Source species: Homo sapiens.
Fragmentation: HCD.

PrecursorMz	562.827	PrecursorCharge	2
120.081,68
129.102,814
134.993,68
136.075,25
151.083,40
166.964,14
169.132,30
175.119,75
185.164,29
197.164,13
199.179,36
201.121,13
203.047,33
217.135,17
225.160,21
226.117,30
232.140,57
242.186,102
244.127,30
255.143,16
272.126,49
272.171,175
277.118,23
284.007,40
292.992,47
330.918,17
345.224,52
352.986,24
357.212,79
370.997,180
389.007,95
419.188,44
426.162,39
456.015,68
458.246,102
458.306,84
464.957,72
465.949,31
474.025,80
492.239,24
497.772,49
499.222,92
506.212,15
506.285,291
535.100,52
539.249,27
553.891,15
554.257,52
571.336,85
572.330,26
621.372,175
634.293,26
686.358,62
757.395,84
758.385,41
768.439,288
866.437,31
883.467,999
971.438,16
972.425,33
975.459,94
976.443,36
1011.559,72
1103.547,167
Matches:
1. IKDFYLLGR (99%)
Mods: none
Calculated monoisotopic mass: 1123.6390 Da
Matched intensity: 46%
Backbone bonds with an ion: 8 of 8
Protein: Gamma-tubulin complex component 4 (TUBGCP4, Q9UGJ1)
Residues: 357-365
Taxon: Homo sapiens
Stretches of unproven order: none
Explained peaks:
* 175.119 = y1
* 232.140 = y2
* 345.224 = y3
* 458.306 = y4
* 621.372 = y5
* 768.439 = y6
* 883.467 = y7
* 1011.559 = y8
* 506.285 = y8^2+
* 242.186 = b2
* 357.212 = b3
* 866.437 = y7-NH3
* 497.772 = y8-NH3^2+
* 225.160 = b2-NH3
* 244.127 = b4-NH3^2+
* 426.162 = internal-DFY
* 539.249 = internal-DFYL
* 554.257 = internal-KDFY
* 120.081 = immonium F
* 136.075 = immonium Y